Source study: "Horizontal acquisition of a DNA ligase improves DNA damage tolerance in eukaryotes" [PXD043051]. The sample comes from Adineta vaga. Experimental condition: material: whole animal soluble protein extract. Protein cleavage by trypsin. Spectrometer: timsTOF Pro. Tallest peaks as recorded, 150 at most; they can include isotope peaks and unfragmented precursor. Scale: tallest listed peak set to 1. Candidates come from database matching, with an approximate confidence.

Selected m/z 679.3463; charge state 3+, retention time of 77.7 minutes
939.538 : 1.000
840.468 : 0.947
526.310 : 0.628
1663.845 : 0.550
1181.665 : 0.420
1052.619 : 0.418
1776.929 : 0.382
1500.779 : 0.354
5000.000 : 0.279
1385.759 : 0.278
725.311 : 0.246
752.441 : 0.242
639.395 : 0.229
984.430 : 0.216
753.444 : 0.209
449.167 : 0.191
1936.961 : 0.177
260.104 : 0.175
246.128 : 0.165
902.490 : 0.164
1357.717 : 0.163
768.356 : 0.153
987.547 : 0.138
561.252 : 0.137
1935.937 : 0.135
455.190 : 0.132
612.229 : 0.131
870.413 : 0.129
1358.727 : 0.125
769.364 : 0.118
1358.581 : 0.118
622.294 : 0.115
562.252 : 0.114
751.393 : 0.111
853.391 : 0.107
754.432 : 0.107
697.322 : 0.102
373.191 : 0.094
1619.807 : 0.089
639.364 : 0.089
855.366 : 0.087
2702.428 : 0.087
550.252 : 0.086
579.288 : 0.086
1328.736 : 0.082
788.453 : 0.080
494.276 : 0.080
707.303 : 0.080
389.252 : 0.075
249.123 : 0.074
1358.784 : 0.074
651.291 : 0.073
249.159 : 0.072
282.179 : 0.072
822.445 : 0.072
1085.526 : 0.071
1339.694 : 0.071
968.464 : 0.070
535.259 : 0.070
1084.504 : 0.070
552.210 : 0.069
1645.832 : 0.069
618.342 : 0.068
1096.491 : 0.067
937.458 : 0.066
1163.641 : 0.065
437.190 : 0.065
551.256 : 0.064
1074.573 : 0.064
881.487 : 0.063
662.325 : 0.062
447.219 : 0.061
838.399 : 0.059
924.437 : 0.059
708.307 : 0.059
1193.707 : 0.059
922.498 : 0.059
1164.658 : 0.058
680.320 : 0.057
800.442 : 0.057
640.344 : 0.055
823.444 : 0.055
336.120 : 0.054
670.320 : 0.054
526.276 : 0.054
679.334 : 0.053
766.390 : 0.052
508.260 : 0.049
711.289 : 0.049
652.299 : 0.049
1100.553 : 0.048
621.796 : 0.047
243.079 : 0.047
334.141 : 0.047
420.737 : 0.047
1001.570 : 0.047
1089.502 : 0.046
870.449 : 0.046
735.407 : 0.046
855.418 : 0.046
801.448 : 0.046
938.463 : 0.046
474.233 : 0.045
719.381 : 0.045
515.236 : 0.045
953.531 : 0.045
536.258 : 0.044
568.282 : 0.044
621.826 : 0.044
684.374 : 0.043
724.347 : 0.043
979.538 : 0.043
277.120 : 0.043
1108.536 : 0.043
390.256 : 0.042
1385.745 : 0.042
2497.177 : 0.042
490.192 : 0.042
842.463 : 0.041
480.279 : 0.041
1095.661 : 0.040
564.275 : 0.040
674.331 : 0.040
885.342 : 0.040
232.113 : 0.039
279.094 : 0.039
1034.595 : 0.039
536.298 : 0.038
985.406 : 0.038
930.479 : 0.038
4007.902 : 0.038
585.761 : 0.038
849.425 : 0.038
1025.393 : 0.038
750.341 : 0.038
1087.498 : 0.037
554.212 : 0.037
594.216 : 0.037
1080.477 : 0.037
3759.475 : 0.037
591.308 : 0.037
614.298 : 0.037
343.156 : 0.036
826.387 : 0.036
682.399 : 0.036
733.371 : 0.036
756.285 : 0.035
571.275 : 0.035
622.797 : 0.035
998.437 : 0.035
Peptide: VC[+57.0215]LYDGFEIISNIHTVR
P(correct): 99%
Formula: C91H142N24O27S
Monoisotopic mass: 2035.0197 Da
Matched intensity: 30%
Bond coverage: 9 of 16
Observed mass: 2035.017 Da
Order taken from the database: I10-R17
Fragment matches:
232.113	a(2)
260.104	b(2)
334.141	internal GFE
336.120	internal YDG
373.191	b(3)
449.167	internal DGFE
552.210	internal C[+57.0215]LYD
684.374	y(12)-18(2+)
855.366	b(7)
939.538	y(8)
1052.619	y(9)
1163.641	y(10)-18
1181.665	y(10)
1328.736	y(11)
1385.759	y(12)
1500.779	y(13)
1645.832	y(14)-18
1663.845	y(14)
1776.929	y(15)
1936.961	y(16)